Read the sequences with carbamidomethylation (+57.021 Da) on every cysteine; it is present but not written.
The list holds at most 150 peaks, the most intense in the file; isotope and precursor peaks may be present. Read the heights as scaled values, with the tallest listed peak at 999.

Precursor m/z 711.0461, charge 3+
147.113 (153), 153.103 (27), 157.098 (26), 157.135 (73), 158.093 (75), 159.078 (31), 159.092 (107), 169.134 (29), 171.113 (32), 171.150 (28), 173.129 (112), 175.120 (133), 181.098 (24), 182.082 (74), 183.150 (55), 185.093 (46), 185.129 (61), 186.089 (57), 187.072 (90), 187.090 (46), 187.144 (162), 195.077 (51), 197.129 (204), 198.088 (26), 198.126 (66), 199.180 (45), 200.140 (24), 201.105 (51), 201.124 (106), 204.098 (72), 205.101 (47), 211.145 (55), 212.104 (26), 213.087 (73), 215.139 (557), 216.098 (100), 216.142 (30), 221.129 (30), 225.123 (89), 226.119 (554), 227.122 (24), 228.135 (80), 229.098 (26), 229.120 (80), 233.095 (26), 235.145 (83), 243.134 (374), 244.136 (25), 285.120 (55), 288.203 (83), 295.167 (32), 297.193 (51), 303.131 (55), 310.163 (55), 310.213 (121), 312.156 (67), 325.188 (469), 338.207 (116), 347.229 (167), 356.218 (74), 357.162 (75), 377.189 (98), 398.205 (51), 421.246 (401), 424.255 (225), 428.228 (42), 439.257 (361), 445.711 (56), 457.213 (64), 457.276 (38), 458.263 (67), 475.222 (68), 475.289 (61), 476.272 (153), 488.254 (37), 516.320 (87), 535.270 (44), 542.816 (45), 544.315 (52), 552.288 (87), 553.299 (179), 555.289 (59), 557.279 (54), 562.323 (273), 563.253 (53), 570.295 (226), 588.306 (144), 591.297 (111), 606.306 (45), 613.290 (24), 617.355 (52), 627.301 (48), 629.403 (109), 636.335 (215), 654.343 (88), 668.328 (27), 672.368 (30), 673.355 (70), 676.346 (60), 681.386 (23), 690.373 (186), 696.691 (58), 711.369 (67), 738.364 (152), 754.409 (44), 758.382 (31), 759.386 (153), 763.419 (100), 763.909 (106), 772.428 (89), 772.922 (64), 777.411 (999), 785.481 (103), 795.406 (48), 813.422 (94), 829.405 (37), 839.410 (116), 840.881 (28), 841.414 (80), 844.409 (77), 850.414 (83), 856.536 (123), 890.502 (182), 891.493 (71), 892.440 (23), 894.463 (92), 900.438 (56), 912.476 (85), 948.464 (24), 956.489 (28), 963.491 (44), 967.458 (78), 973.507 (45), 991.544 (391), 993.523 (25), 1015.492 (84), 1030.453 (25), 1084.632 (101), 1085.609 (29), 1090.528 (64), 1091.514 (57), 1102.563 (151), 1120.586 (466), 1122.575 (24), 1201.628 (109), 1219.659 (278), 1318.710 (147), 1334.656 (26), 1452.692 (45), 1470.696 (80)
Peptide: ELITMPQVVETLSQSQSIK - very strong
Chemical formula: C92H159N23O32S
Monoisotopic mass: 2130.1242 Da
Precursor error: -3.6 ppm
Observed mass: 2130.116 Da
Order not shown by the fragments: E1-L2, T4-M5, P6-Q7, S17-I18
Peak identities: 147.113 [y1], 347.229 [y3], 475.289 [y4], 562.323 [y5], 690.373 [y6], 777.411 [y7], 890.502 [y8], 991.544 [y9], 1120.586 [y10], 1219.659 [y11], 1318.710 [y12], 772.428 [y14^2], 243.134 [b2], 356.218 [b3], 588.306 [b5], 813.422 [b7], 912.476 [b8], 457.276 [y4-H2O], 458.263 [y4-NH3], 544.315 [y5-H2O], 672.368 [y6-H2O], 673.355 [y6-NH3], 1102.563 [y10-H2O], 552.288 [y10-NH3^2], 1201.628 [y11-H2O], 763.419 [y14-H2O^2], 763.909 [y14-NH3^2], 225.123 [b2-H2O], 338.207 [b3-H2O], 439.257 [b4-H2O], 570.295 [b5-H2O], 795.406 [b7-H2O], 894.463 [b8-H2O], 1122.575 [b10-H2O], 215.139 [a2], 173.129 [int LS-CO], 198.088 [int SQ-H2O], 198.126 [int PQ-CO], 200.140 [int QV-CO], 201.124 [int LS], 205.101 [int TM-CO], 216.098 [int SQ], 226.119 [int PQ], 228.135 [int QV], 229.120 [int VE], 233.095 [int TM], 285.120 [int SQS-H2O], 303.131 [int SQS], 325.188 [int PQV], 357.162 [int MPQ], 424.255 [int PQVV], 553.299 [int PQVVE], 654.343 [int PQVVET], 216.142 [a2 iso1], 227.122 [int PQ iso1], 244.136 [b2 iso1], 772.922 [y14^2 iso1]

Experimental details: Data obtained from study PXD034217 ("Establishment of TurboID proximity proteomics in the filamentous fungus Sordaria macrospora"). Species of origin: Sordaria macrospora. Recorded for this sample: material: mycelium; medium: Sordaria Westergaard's medium with 50 nM biotin and 40 mg/L arginine; time: 4 days growth; treatment: biotin boost 10 µM, 30 min; extract: biotin affinity purification (Strep-Tactin). Digestion was done with trypsin. The instrument in this experiment was Q Exactive HF. Note that fragments of known charge are reported as if singly charged.